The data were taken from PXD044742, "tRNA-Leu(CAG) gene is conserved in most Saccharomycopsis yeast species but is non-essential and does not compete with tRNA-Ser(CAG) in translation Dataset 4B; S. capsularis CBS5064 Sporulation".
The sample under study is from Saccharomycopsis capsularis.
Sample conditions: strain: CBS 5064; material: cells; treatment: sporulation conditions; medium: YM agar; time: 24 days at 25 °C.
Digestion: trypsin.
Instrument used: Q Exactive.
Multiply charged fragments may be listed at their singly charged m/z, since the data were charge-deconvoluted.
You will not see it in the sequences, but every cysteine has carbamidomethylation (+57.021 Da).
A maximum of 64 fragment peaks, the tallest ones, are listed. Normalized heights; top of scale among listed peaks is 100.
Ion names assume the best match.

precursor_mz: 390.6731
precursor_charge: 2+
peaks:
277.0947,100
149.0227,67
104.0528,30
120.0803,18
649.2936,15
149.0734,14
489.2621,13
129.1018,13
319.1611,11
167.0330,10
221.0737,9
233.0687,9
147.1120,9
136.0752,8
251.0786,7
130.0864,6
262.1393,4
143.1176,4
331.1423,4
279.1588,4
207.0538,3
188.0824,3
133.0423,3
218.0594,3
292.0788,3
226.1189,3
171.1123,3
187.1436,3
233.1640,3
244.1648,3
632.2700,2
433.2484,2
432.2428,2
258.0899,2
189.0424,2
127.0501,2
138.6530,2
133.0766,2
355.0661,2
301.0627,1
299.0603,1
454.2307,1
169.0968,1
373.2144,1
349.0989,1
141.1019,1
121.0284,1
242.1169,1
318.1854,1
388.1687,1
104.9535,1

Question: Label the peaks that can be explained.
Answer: 147.1120 (y1) | 262.1393 (y2) | 319.1611 (y3) | 432.2428 (y4) | 489.2621 (y5) | 649.2936 (y6) | 292.0788 (b2) | 349.0989 (b3) | 129.1018 (y1-H2O) | 130.0864 (y1-NH3) | 632.2700 (y6-NH3) | 331.1423 (CGL internal) | 104.0528 (imm. M) | 133.0423 (imm. C(cam))

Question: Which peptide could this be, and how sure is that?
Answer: MCGLGDK
Confidence: 99%

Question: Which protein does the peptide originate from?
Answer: Velvet domain-containing protein (DASC09_046630, A0AAV5QQY9, Saccharomycopsis crataegensis), residues 26 to 32.